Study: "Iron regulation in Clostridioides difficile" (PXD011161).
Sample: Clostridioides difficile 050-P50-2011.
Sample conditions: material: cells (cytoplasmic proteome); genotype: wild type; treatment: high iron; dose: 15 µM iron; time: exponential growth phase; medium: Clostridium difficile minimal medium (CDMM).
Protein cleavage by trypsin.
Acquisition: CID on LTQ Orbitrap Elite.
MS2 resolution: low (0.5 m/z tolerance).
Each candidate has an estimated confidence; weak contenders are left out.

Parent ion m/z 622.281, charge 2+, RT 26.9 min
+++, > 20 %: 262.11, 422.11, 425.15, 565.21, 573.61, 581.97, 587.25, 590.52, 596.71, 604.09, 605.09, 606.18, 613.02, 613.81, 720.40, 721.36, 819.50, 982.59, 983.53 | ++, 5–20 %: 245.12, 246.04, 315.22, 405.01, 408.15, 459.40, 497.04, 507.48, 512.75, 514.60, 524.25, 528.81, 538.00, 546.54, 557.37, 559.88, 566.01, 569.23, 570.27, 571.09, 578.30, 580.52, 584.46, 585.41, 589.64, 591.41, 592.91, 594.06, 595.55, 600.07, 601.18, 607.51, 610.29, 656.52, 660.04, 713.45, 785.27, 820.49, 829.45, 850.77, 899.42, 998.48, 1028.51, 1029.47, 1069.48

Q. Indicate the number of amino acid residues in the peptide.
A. 10 residues in total.

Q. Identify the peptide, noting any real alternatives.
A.
1. NM[Oxidation]YVNM[Oxidation]NVAR - firm, 99%

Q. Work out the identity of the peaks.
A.
mz,ion
613.02,prec-H2O++
720.40,y6+
982.59,y8+
565.21,y9++
819.50,y7+
983.53,y8+ isotope
425.15,b3+
721.36,y6+ isotope
262.11,b2+
820.49,y7+ isotope
524.25,b4+
785.27,b6+
610.29,a5+
246.04,y2+
459.40,y4+
998.48,b8+
408.15,b3-NH3+
899.42,b7+
245.12,b2-NH3+
1069.48,b9+

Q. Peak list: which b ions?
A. b2, b3, b4, b6, b7, b8 and b9.